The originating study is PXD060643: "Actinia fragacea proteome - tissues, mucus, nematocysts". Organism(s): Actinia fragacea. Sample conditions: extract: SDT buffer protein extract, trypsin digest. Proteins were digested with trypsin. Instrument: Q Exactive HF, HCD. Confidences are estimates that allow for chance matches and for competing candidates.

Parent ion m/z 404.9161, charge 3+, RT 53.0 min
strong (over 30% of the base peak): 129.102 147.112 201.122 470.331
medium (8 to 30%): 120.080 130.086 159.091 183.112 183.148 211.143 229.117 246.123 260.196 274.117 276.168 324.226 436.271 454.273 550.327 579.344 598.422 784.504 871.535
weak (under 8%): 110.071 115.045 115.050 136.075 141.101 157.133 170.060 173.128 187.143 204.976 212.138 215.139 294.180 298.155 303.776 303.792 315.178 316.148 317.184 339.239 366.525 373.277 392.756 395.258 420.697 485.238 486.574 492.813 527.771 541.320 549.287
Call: LDLSWKPILK [near certain]
Molecular formula: C59H97N13O14 | Mass error: -1.1 ppm | Intensity explained: 73% | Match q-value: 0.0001 | From protein: WD repeat-containing protein 63-like isoform X1 (LOC116302680, A0A6P8IM32) | Residues: 542-551 | Neutral mass: 1211.726 Da | Order not shown by the fragments: none
Peaks accounted for: 129.102 (y(1)-H2O), 130.086 (y(1)-NH3), 147.112 (y(1)), 159.091 (imm W), 183.148 (int. PI-CO), 187.143 (y(3)²⁺), 201.122 (a(2)), 211.143 (int. PI), 229.117 (b(2)), 246.123 (int. SW-CO), 260.196 (y(2)), 274.117 (int. SW), 315.178 (int. WK), 316.148 (int. DLS), 324.226 (int. PIL), 339.239 (int. KPI), 373.277 (y(3)), 392.756 (y(6)²⁺), 436.271 (y(7)²⁺), 470.331 (y(4)), 492.813 (y(8)²⁺), 541.320 (y(9)-H2O²⁺), 550.327 (y(9)²⁺), 598.422 (y(5)), 784.504 (y(6)), 871.535 (y(7))